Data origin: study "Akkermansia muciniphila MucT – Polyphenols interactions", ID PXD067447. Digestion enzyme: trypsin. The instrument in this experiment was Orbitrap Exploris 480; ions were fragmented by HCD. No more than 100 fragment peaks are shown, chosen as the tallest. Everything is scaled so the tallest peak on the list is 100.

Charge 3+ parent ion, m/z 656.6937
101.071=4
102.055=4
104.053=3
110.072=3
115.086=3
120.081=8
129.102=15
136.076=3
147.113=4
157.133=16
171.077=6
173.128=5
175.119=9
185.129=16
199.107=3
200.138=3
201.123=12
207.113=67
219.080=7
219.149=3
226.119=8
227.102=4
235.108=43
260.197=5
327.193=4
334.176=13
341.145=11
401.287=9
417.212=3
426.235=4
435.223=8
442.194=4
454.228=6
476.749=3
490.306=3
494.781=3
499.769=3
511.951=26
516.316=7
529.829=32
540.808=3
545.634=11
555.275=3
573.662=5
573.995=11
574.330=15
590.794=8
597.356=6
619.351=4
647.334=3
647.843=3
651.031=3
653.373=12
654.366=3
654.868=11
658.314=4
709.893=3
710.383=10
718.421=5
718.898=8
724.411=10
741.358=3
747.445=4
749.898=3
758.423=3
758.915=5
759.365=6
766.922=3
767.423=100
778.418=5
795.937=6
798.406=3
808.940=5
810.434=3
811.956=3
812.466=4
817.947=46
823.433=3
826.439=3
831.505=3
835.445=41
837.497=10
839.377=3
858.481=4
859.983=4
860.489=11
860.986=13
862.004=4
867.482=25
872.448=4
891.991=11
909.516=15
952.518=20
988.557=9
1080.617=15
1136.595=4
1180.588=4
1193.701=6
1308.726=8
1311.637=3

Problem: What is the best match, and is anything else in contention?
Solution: SFVTPQDIKDLAHDILR
Posterior probability: 99%

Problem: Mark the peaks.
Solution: 101.071: imm(Q), 110.072: imm(H), 120.081: imm(F), 173.128: VT-CO internal, 175.119: y1, 199.107: TP internal, 201.123: VT internal, 207.113: a2, 226.119: PQ internal, 235.108: b2, 327.193: y5(2+), 334.176: b3, 341.145: PQD internal, 401.287: y3, 417.212: b4-H2O, 426.235: VTPQ internal, 435.223: b4, 442.194: TPQD internal, 454.228: PQDI internal, 499.769: b9-H2O(2+), 516.316: y4, 540.808: y9(2+), 545.634: y14(3+), 597.356: y10(2+), 653.373: y5, 654.868: y11(2+), 709.893: y12-H2O(2+), 710.383: y12-NH3(2+), 718.898: y12(2+), 724.411: y6, 758.423: y13-H2O(2+), 758.915: y13-NH3(2+), 767.423: y13(2+), 808.940: y14-H2O(2+), 817.947: y14(2+), 837.497: y7, 858.481: y15-H2O(2+), 867.482: y15(2+), 952.518: y8, 1080.617: y9, 1193.701: y10, 1308.726: y11
Looks chimeric with: ALIPRPETEELVEMVLK (3+, m/z 656.37): 147.113: y1, 185.129: b2, 260.197: y2, 490.306: y4, 619.351: y5, 718.421: y6, 831.505: y7, 1136.595: b10